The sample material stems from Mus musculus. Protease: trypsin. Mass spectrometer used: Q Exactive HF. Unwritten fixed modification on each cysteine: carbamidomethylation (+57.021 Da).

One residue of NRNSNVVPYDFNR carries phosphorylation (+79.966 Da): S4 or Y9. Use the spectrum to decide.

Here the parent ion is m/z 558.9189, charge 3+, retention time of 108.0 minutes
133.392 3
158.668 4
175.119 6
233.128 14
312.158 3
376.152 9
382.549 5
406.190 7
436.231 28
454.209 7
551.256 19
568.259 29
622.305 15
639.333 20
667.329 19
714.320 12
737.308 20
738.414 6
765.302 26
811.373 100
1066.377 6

Localization to S4 is in line with y(5) at 714.320, b(6) at 765.302 and y(6) at 811.373; localization to Y9 is not. Answer: S4 (NRNS[Phospho]NVVPYDFNR).

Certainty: 0.99
Peaks accounted for: y(1) 175.119 | y(3) 436.231 | y(4) 551.256 | y(5) 714.320 | y(6) 811.373 | y(6)^2 406.190 | b(6) 765.302 | b(5)-H3PO4 568.259 | b(6)-H3PO4 667.329 | a(6) 737.308 | internal PYD 376.152